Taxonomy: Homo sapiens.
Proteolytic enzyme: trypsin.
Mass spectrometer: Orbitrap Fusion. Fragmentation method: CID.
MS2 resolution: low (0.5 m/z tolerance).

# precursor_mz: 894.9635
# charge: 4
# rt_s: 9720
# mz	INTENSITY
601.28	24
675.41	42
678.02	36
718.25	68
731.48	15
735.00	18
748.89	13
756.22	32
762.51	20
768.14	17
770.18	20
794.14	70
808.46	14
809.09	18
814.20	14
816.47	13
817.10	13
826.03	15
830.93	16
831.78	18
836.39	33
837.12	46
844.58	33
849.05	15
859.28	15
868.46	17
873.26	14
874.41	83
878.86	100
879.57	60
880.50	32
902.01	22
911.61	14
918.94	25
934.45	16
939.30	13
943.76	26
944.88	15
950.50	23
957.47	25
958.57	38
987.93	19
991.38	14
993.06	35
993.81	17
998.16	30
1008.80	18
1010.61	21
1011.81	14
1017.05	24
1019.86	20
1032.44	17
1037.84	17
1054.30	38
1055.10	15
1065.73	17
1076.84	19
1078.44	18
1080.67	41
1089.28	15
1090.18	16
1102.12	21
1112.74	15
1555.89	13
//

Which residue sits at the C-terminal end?
Arginine [R].

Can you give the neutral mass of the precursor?
Computed: 3575.825 Da. Method: (m/z − 1.00728) × 4.

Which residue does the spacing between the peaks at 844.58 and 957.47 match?
Observed 112.89, residue mass 113.08, matched to leucine or isoleucine (L/I).

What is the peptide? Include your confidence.
[+229.1629]-LQDLADRVVDASEDEHELNQLLNEALLER
P(correct): 95%

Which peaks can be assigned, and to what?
[(878.86, "b14++"), (874.41, "b21+++"), (718.25, "y18+++ or b17+++"), (1054.30, "b26+++"), (678.02, "b10++"), (993.06, "b24+++"), (836.39, "b20+++"), (844.58, "y7"), (998.16, "y26+++"), (943.76, "b15++"), (957.47, "y8"), (601.28, "y5"), (1076.84, "y18++ or b17++"), (934.45, "b15-H2O++")]

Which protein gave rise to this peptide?
Adenylate cyclase type 3 (ADCY3, O60266), residues 569 to 597.

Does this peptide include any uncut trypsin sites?
The count is 1, after R7.

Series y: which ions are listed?
y5, y7, y8 and y26.

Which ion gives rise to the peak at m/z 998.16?
m/z 998.16: y26+++, the last 26 residues (LADRVVDASEDEHELNQLLNEALLER), charge 3+.